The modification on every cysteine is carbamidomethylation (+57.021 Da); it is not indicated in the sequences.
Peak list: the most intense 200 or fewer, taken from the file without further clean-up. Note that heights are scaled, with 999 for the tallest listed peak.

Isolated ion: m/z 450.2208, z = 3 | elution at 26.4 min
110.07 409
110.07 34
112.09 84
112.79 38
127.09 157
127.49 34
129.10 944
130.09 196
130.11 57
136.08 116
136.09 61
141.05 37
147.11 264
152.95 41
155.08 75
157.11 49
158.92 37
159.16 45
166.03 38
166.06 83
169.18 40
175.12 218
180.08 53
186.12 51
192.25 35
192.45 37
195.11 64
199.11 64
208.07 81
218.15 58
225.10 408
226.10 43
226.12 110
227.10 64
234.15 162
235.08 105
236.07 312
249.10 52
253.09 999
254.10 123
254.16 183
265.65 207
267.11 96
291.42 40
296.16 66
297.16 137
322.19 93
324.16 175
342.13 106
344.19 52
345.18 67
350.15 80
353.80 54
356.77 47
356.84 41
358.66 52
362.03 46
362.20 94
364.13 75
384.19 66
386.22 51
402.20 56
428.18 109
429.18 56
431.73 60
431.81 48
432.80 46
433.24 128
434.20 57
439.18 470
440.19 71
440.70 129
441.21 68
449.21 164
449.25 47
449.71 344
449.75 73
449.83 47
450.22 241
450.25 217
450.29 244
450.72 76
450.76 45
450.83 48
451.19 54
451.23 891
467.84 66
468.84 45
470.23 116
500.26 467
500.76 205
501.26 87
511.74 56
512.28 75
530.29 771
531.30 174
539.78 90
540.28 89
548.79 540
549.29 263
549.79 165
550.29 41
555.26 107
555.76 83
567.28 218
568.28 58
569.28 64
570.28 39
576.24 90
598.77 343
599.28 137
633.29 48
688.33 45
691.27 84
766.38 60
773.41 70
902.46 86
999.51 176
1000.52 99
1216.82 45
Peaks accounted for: 147.11 is y1, 234.15 is y2, 362.20 is y3, 433.24 is y4, 530.29 is y5, 265.65 is y5^2+, 773.41 is y7, 902.46 is y8, 999.51 is y9, 500.26 is y9^2+, 548.79 is y10^2+, 253.09 is b2, 350.15 is b3, 576.24 is b5, 691.27 is b6, 129.10 is y1-18, 130.09 is y1-17, 344.19 is y3-18, 345.18 is y3-17, 512.28 is y5-18, 539.78 is y10-18^2+, 235.08 is b2-18, 225.10 is a2, 195.11 is internal-PP, 199.11 is internal-PE-28, 227.10 is internal-PE, 297.16 is internal-PAQ, 324.16 is internal-PPE, 342.13 is internal-PED, 384.19 is internal-PAQS, 439.18 is internal-PPED, 567.28 is internal-PPEDK, 110.07 is H immonium, 130.11 is y1-18 13C, 226.10 is a2 13C, 254.10 is b2 13C, 440.19 is internal-PPED 13C, 500.76 is y9^2+ 13C, 501.26 is y9^2+ 13C2, 531.30 is y5 13C, 540.28 is y10-18^2+ 13C, 549.29 is y10^2+ 13C, 549.79 is y10^2+ 13C2, 550.29 is y10^2+ 13C3, 568.28 is internal-PPEDK 13C, 1000.52 is y9 13C
Interpretation: DHPPEDKPAQSK
Assignment confidence: 0.99
Molecular formula: C57H89N17O21
Bonds covered: 10 of 11
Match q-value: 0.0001
From protein: Twin-arginine translocation protein (GQ588_09480, A0A857DIS5)
Protein positions: 69-80
Protein's organism: Dehalobacter restrictus
Order not fixed by the main ion series: D1-H2

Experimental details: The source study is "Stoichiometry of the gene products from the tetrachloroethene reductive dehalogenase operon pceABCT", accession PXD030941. The sample material stems from Dehalobacter restrictus. Proteins were proteolysed with trypsin. Setup: Orbitrap Exploris 480, HCD.